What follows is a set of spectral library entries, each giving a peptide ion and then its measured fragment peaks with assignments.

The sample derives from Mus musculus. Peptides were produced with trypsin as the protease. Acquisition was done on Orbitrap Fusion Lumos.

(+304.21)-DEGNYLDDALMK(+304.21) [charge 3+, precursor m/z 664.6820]
BEGIN PEAKS
101.072(40)
102.056(46) "imm(E)"
104.054(72) "imm(M)"
110.072(121)
112.087(36)
120.081(318)
136.076(951) "imm(Y)"
175.119(181)
187.145(155)
197.129(36)
215.140(99)
225.100(30)
229.120(36) "int. LD"
230.170(189)
231.062(48) "int. DD"
249.162(41)
273.121(28)
305.216(132) "intact tag"
323.228(75)
343.157(29)
344.148(71) "int. LDD"
388.289(57)
420.248(151) "b1"
437.218(50)
442.210(58)
451.322(641) "y1"
451.400(42)
476.245(56)
532.337(27)
549.284(152) "b2"
550.396(31)
581.331(67)
582.362(493) "y2"
603.380(60)
606.304(115) "b3"
652.370(55)
692.360(73) "a4"
695.446(84) "y3"
718.408(97)
720.351(1000) "b4"
722.349(33)
766.424(76)
792.367(31)
803.411(34)
814.386(34)
817.478(50)
855.427(177)
866.383(32) "b5-NH3"
882.514(28)
883.417(501) "b5"
896.455(46)
913.480(39)
996.503(48) "b6"
997.523(30)
1016.460(83)
1115.519(54)
1151.556(27)
1156.561(31)
1172.561(47)
1173.584(135)
1174.588(163)
1175.615(85)
1201.635(29)
1226.544(36) "b8"
END PEAKS
How sure: firm, 99%

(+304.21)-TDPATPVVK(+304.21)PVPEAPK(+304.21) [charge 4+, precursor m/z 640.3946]
BEGIN PEAKS
110.072(107)
169.134(380) "int. PV-CO"
197.129(298) "int. PV"
199.109(116) "int. TP"
227.104(230) "int. PE"
230.171(306)
231.137(39)
233.180(69)
249.099(91)
259.129(73)
274.691(201) "y2^2"
296.200(56) "int. PVV"
298.141(174) "int. PEA"
305.215(465) "intact tag"
309.675(87)
364.755(172)
386.713(71)
388.290(365)
395.717(58)
406.264(79) "b1"
413.284(43)
414.897(45)
421.243(51)
423.258(81) "y5^2"
435.239(101)
448.819(40)
450.321(73)
451.322(419) "y1"
461.305(198)
521.290(1000) "b2"
522.283(132)
530.368(54)
532.377(140) "int. VK(+304.21)"
538.355(86)
548.375(819) "y2"
553.311(95)
560.377(180)
564.408(75)
618.336(50)
619.415(221) "y3"
620.411(50)
629.436(106) "int. VK(+304.21)P"
631.449(61) "int. VVK(+304.21)"
632.399(44)
657.423(41)
659.445(63)
661.384(96) "a4"
689.381(516) "b4"
700.512(47)
728.503(336) "int. PVVK(+304.21)"
746.413(91)
759.460(156) "b9^2"
762.443(43)
772.417(237) "b5-H2O"
790.431(244) "b5"
795.462(53)
845.505(473) "y5"
862.509(76)
1041.632(99) "y7"
1118.660(61)
1120.661(59)
1123.668(85)
1124.663(263)
1125.653(411)
END PEAKS
How sure: firm, 99%